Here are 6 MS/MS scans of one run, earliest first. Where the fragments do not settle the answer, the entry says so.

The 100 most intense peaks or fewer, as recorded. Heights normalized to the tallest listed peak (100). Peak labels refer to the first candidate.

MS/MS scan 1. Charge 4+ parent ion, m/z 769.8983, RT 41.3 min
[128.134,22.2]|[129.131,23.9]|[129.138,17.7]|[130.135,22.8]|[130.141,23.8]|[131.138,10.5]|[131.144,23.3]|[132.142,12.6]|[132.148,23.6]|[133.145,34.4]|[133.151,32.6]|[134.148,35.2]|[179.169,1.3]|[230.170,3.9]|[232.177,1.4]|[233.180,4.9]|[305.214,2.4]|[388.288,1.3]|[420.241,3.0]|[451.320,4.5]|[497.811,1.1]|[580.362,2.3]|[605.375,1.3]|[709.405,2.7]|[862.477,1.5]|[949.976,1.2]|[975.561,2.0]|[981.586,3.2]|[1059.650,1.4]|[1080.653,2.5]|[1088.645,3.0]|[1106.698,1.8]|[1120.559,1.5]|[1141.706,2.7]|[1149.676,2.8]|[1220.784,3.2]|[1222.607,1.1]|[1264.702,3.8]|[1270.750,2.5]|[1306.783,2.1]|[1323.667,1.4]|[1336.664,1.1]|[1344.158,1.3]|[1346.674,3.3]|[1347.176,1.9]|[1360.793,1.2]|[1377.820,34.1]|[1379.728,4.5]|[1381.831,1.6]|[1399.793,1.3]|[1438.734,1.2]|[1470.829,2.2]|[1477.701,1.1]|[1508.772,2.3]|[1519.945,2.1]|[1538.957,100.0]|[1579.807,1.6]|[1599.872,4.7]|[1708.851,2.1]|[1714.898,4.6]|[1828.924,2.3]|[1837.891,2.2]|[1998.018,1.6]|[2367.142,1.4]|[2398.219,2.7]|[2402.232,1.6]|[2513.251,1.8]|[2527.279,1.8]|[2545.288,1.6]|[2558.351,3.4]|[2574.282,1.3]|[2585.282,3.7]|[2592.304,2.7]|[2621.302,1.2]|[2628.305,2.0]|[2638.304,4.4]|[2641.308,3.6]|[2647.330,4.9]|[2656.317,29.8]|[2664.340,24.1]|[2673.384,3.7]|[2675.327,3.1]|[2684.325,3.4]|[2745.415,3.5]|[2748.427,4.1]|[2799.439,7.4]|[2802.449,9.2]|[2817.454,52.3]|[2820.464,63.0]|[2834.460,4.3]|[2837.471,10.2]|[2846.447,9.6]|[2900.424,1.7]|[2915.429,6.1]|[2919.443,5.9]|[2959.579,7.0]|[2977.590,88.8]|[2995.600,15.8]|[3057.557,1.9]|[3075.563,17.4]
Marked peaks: 128.134: tag reporter, 129.131: tag reporter, 129.138: tag reporter, 130.135: tag reporter, 130.141: tag reporter, 131.138: tag reporter, 131.144: tag reporter, 132.142: tag reporter, 132.148: tag reporter, 133.145: tag reporter, 133.151: tag reporter, 134.148: tag reporter, 305.214: tag ion, 420.241: b1+, 451.320: y1+, 580.362: y2+, 709.405: y3+, 949.976: y11-H3PO4++, 981.586: b3+, 1080.653: b4+, 1141.706: y4+, 1149.676: b5-H3PO4+, 1264.702: b6-H3PO4+, 1270.750: y5+, 1379.728: b7-H3PO4+, 1399.793: y6+, 1470.829: y7+, 1477.701: b7+, 1508.772: b8-H3PO4+, 1579.807: b9-H3PO4+, 1599.872: y8+, 1708.851: b10-H3PO4+, 1714.898: y9+, 1837.891: b11-H3PO4+, 1998.018: y12-H3PO4+
Rank 1: [TMTpro]-DK[TMTpro]EVS[Phospho]DDEAEEK[TMTpro]EEK[TMTpro]
Certainty: fairly confident
Error: -0.1 ppm | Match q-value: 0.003 | Order not shown by the fragments: K2-E3, S5-D6

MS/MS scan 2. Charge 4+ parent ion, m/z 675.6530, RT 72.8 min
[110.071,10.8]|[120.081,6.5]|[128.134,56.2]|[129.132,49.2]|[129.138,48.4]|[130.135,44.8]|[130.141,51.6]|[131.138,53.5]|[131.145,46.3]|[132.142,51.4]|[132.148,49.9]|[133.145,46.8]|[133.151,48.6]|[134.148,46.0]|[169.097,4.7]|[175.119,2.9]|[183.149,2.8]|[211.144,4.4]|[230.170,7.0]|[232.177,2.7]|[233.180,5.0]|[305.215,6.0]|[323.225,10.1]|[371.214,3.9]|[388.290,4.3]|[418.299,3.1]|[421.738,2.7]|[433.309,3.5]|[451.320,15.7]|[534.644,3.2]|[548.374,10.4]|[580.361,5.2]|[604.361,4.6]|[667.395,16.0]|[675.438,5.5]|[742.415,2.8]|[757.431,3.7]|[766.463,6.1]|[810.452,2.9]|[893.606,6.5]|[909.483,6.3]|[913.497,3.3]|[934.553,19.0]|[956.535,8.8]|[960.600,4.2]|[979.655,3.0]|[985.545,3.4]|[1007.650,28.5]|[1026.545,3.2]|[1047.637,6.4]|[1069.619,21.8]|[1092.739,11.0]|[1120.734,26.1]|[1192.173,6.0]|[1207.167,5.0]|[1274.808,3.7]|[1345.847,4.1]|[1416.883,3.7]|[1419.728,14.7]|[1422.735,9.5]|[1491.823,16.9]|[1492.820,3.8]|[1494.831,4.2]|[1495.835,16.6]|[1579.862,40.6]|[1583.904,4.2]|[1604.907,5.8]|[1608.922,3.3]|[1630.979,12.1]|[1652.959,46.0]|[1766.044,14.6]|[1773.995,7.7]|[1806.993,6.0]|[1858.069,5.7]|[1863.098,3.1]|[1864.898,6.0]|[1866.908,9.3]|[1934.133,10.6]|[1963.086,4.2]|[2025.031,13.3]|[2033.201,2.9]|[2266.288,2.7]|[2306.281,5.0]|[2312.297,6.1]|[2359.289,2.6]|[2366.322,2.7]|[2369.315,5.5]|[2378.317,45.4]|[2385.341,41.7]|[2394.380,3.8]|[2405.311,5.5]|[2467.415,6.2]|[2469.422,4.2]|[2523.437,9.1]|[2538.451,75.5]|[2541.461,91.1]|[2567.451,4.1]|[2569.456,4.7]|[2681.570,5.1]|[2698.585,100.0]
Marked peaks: 128.134: tag reporter, 129.132: tag reporter, 129.138: tag reporter, 130.135: tag reporter, 130.141: tag reporter, 131.138: tag reporter, 131.145: tag reporter, 132.142: tag reporter, 132.148: tag reporter, 133.145: tag reporter, 133.151: tag reporter, 134.148: tag reporter, 305.215: tag ion, 433.309: y1-H2O+, 451.320: y1+, 580.361: y2+, 667.395: y3+, 766.463: y4+, 893.606: b3+, 934.553: y6+, 979.655: a4+, 1007.650: b4+, 1047.637: y7+, 1092.739: a5+, 1120.734: b5+, 1274.808: b7+, 1345.847: b8+, 1416.883: b9+, 1579.862: y13+, 1652.959: b11+, 1766.044: b12+, 1806.993: y15+, 1863.098: b13+, 1934.133: b14+, 1963.086: y17+, 2033.201: b15+
Rank 1: [TMTpro]-K[TMTpro]GVNLPGAAVDLPAVSEK[TMTpro] and a sodium ion in place of a proton (+21.982 Da), position not fixed by the fragments
Certainty: fairly confident

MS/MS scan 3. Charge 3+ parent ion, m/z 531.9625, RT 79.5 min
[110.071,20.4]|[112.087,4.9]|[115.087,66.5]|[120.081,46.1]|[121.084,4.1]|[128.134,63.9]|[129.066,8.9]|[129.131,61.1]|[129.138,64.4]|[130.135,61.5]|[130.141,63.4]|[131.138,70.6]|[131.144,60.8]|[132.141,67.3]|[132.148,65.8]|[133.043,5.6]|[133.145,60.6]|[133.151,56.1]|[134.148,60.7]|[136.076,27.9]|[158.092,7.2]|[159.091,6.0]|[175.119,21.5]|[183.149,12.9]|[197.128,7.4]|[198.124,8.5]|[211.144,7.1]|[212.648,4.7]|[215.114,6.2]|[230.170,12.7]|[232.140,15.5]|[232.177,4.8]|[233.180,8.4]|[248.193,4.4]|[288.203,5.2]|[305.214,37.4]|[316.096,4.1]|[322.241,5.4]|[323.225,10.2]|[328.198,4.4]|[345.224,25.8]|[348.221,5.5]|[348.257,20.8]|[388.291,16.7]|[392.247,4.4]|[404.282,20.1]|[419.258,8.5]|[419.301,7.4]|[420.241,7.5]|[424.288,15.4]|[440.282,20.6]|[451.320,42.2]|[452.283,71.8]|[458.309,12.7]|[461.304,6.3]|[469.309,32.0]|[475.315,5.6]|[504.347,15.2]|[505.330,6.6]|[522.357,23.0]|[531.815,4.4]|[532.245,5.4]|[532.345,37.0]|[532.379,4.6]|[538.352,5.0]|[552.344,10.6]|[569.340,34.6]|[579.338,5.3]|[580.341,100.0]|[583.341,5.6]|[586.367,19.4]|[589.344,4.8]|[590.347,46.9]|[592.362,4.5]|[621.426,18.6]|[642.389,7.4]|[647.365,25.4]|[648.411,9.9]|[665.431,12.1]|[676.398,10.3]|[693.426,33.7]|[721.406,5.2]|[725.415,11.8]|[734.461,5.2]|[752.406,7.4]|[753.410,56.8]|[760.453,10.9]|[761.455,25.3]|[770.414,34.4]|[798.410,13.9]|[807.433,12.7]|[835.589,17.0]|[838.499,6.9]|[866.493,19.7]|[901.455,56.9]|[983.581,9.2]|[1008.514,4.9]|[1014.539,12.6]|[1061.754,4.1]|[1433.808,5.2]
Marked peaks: 112.087: imm(R-NH3), 120.081: imm(F), 121.084: imm(F) M+1, 128.134: tag reporter, 129.131: tag reporter, 129.138: tag reporter, 130.135: tag reporter, 130.141: tag reporter, 131.138: tag reporter, 131.144: tag reporter, 132.141: tag reporter, 132.148: tag reporter, 133.145: tag reporter, 133.151: tag reporter, 134.148: tag reporter, 158.092: y1-NH3+, 175.119: y1+, 215.114: y2-NH3+, 232.140: y2+, 305.214: tag ion, 316.096: int(MSD[Dehydrated]), 328.198: y3-NH3+, 345.224: y3+, 424.288: a1+, 452.283: b1+, 458.309: y4+, 552.344: a2+, 569.340: y5-NH3+, 580.341: b2+, 586.367: y5+, 665.431: a3+, 676.398: b3-NH3+, 693.426: b3+, 752.406: y7-H2O+, 770.414: y7+, 807.433: b4-NH3+, 901.455: y8+, 1008.514: b6+, 1014.539: y9+
Rank 1: [TMTpro]-FQIMSD[Dehydrated]QIIGR
Certainty: tentative
Alternative assignments: [TMTpro]-FQIMS[Dehydrated]DQIIGR (doubtful)
Too few site-determining ions to place the modification firmly.

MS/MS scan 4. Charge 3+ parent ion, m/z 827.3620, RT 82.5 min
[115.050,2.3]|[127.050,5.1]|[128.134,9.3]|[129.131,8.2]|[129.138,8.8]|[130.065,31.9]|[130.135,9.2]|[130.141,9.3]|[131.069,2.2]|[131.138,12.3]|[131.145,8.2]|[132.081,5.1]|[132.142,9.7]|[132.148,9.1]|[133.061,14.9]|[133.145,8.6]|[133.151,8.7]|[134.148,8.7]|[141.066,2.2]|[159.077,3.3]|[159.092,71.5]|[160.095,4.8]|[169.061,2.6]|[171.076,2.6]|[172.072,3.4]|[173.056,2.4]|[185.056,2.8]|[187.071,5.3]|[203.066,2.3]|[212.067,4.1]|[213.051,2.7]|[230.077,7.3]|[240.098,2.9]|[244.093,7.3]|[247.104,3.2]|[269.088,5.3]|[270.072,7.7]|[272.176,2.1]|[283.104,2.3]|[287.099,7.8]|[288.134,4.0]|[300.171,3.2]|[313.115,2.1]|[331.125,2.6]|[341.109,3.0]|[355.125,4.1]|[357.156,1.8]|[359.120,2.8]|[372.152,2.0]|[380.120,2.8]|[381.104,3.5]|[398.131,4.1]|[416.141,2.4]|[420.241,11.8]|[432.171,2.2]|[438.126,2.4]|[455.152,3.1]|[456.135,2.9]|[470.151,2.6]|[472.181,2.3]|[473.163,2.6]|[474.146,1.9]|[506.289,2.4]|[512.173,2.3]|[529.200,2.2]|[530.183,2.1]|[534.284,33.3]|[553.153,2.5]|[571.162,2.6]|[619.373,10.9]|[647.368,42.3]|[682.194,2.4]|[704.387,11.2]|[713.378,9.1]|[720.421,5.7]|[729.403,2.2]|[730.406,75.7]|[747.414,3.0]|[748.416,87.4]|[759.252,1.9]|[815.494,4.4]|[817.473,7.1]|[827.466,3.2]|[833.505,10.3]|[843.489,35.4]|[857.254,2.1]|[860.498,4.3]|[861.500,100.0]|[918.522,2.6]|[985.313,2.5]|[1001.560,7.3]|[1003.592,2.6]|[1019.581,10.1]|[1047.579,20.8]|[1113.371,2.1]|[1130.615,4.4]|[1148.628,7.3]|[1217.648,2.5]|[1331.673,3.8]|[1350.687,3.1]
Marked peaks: 115.050: y1-H2O+, 128.134: tag reporter, 129.131: tag reporter, 129.138: tag reporter, 130.135: tag reporter, 130.141: tag reporter, 131.138: tag reporter, 131.145: tag reporter, 132.142: tag reporter, 132.148: tag reporter, 133.145: tag reporter, 133.151: tag reporter, 134.148: tag reporter, 159.077: int(GE-CO), 159.092: imm(W), 160.095: imm(W) M+1, 169.061: int(GE-H2O), 172.072: int(GN), 185.056: int(DD[Dehydrated]-CO), 187.071: int(GE), 203.066: int(SD), 212.067: int(D[Dehydrated]GG), 213.051: int(DD[Dehydrated]), 230.077: y2-NH3+, 244.093: int(DQ), 247.104: y2+, 270.072: int(DD[Dehydrated]G), 272.176: int(LW-CO), 287.099: y3-NH3+, 288.134: int(WT), 300.171: int(LW), 313.115: int(SDQ-H2O), 331.125: int(SDQ), 341.109: int(D[Dehydrated]GGE), 359.120: int(QDD), 372.152: int(DQQ), 416.141: y4-NH3+, 420.241: b1+, 432.171: int(TSDQ), 456.135: int(QDDD[Dehydrated]), 472.181: y5-H2O+, 473.163: y5-NH3+, 506.289: a2+, 529.200: y6-H2O+, 530.183: y6-NH3+, 534.284: b2+, 619.373: a3+, 647.368: b3+, 720.421: a4+, 730.406: b4-H2O+, 748.416: b4+, 759.252: y8+, 833.505: a5+, 843.489: b5-H2O+, 857.254: y9-NH3+, 861.500: b5+, 985.313: y10-NH3+, 1019.581: a6+, 1047.579: b6+, 1113.371: y11-NH3+, 1130.615: b7-H2O+, 1148.628: b7+, 1217.648: b8-H2O+, 1350.687: b9+
Rank 1: [TMTpro]-DNLTLWTSDQQDDD[Dehydrated]GGEGNN
Certainty: tentative
Alternative assignments: [TMTpro]-DNLTLWTSDQQDDDGGE[Dehydrated]GNN (doubtful); [TMTpro]-DNLTLWTSDQQDD[Dehydrated]DGGEGNN (doubtful)
Too few site-determining ions to place the modification firmly.

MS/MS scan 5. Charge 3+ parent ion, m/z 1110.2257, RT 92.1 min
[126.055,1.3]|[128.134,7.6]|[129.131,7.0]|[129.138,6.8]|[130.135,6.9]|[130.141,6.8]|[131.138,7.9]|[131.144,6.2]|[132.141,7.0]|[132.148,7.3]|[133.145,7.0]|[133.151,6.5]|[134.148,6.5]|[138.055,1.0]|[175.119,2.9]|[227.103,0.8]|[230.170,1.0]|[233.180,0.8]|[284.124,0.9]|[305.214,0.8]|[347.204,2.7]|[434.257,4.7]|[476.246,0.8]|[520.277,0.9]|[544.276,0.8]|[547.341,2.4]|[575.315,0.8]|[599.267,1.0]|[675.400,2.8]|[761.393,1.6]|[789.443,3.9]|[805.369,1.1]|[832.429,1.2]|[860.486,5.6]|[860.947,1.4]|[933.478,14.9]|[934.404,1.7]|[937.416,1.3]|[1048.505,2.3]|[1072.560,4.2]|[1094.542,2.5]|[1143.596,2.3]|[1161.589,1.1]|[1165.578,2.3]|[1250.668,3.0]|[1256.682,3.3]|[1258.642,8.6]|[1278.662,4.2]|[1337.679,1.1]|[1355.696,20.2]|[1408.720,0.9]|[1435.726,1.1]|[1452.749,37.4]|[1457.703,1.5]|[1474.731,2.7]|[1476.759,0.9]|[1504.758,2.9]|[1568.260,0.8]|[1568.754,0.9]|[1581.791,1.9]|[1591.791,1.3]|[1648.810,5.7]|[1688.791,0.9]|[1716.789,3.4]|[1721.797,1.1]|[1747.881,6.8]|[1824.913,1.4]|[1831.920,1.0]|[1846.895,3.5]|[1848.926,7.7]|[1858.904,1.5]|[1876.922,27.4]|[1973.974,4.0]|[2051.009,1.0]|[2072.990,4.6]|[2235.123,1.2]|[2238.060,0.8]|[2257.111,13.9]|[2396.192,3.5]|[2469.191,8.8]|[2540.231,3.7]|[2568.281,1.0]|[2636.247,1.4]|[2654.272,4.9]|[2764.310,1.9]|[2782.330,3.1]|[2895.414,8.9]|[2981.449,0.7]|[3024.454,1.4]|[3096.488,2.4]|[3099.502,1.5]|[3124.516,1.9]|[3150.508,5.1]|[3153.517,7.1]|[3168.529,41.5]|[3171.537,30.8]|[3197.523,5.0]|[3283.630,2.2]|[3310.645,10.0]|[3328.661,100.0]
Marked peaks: 128.134: tag reporter, 129.131: tag reporter, 129.138: tag reporter, 130.135: tag reporter, 130.141: tag reporter, 131.138: tag reporter, 131.144: tag reporter, 132.141: tag reporter, 132.148: tag reporter, 133.145: tag reporter, 133.151: tag reporter, 134.148: tag reporter, 175.119: y1+, 227.103: int(EP), 284.124: int(APD), 305.214: tag ion, 347.204: y3+, 434.257: b1+, 476.246: y4+, 520.277: int(PPPLD), 547.341: b2+, 575.315: y5+, 675.400: b3+, 761.393: y6+, 789.443: b4+, 832.429: y7+, 860.486: b5+, 933.478: y8+, 1048.505: y9+, 1072.560: b7+, 1143.596: b8+, 1161.589: y10+, 1256.682: b9+, 1258.642: y11+, 1337.679: y12-H2O+, 1355.696: y12+, 1435.726: y13-NH3+, 1452.749: y13+, 1476.759: a11+, 1504.758: b11+, 1581.791: y14+, 1591.791: b12+, 1648.810: b13+, 1747.881: b14+, 1824.913: y17+, 1848.926: a15+, 1858.904: b15-H2O+, 1876.922: b15+, 1973.974: b16+, 2072.990: y19+, 2257.111: y21+, 2396.192: b20+, 2469.191: y23+, 2540.231: y24+, 2568.281: b22+, 2636.247: y25-H2O+, 2654.272: y25+, 2764.310: y26-H2O+, 2782.330: y26+, 2895.414: y27+, 3328.661: p+
Rank 1: [TMTpro]-ELQNAPDAIPESGVEPPPLDTAWVEATR + a sodium ion in place of a proton (+21.982 Da) (site open)
Certainty: fairly confident

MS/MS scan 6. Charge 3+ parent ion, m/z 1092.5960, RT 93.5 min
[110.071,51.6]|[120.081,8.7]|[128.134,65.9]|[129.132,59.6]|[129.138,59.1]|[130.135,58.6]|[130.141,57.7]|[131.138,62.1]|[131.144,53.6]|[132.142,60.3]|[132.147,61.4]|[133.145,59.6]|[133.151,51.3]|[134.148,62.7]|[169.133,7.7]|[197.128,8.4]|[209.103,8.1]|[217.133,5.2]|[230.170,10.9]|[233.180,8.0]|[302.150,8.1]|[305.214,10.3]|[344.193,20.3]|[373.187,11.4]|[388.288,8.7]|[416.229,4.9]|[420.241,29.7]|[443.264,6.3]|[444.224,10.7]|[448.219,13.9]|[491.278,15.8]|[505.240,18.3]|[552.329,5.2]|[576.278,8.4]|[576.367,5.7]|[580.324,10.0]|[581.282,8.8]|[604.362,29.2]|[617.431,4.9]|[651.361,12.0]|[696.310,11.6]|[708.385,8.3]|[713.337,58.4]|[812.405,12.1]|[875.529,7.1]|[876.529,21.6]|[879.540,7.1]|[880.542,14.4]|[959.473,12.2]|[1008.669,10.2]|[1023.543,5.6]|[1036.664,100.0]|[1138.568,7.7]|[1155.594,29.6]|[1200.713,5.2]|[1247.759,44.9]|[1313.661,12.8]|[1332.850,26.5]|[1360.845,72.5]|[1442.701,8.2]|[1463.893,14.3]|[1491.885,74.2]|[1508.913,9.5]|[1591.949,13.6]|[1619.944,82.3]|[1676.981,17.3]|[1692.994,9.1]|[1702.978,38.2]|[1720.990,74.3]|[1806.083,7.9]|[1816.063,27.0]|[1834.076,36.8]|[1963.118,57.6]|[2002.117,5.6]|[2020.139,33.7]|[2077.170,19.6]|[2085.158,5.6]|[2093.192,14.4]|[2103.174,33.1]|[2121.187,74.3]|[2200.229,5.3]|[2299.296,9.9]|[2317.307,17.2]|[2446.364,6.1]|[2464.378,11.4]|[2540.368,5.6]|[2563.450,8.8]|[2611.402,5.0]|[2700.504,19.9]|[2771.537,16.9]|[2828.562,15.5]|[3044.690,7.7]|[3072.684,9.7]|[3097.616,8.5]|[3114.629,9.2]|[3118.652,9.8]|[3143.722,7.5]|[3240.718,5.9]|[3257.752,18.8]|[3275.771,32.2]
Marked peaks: 110.071: imm(H), 120.081: imm(F), 128.134: tag reporter, 129.132: tag reporter, 129.138: tag reporter, 130.135: tag reporter, 130.141: tag reporter, 131.138: tag reporter, 131.144: tag reporter, 132.142: tag reporter, 132.147: tag reporter, 133.145: tag reporter, 133.151: tag reporter, 134.148: tag reporter, 169.133: int(PV-CO), 197.128: int(PV), 209.103: int(HA), 302.150: int(GPF), 305.214: tag ion, 373.187: int(AGPF), 420.241: b1+, 443.264: int(PVFV), 448.219: y4+, 491.278: b2+, 505.240: y5+, 576.278: y6+, 576.367: a3+, 580.324: int(PVFVH), 604.362: b3+, 617.431: int(AIK[TMTpro]), 651.361: int(PVFVHA), 696.310: y7-NH3+, 713.337: y7+, 812.405: y8+, 959.473: y9+, 1008.669: a4+, 1036.664: b4+, 1138.568: y11-NH3+, 1155.594: y11+, 1247.759: b6+, 1313.661: y13+, 1332.850: a7+, 1360.845: b7+, 1442.701: y14+, 1463.893: a8+, 1491.885: b8+, 1591.949: a9+, 1619.944: b9+, 1692.994: a10+, 1702.978: b10-H2O+, 1720.990: b10+, 1806.083: a11+, 1816.063: b11-H2O+, 1834.076: b11+, 1963.118: b12+, 2002.117: b13-H2O+, 2020.139: b13+, 2093.192: a14+, 2103.174: b14-H2O+, 2121.187: b14+, 2200.229: b15-H2O+, 2299.296: b16-H2O+, 2317.307: b16+, 2446.364: b17-H2O+, 2464.378: b17+, 2563.450: b18+, 2700.504: b19+, 2771.537: b20+, 2828.562: b21+, 3044.690: a23+, 3072.684: b23+, 3143.722: b24+, 3275.771: p+
Rank 1: [TMTpro]-DAIK[TMTpro]PNLMQTLEGTPVFVHAGPFAN
Certainty: confident
Error: -0.2 ppm | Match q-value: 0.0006 | Order not shown by the fragments: P5-N6, P15-V16, P22-F23

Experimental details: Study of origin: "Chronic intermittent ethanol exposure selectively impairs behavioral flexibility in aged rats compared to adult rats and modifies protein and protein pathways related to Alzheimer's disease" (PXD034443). Taxonomy: Rattus norvegicus. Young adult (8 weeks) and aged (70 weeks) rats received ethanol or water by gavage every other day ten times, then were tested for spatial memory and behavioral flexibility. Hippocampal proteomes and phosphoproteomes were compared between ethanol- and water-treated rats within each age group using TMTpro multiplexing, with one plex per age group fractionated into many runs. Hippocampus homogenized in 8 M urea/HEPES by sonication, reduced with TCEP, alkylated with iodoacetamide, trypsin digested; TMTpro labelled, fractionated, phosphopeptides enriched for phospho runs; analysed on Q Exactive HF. Recorded for this sample: material: hippocampus; time: aged (70 weeks old at start); tmt mix: ethanol gavage and water gavage rats; fraction: 12. The proteins were cleaved with trypsin. Instrument for these spectra: Q Exactive HF.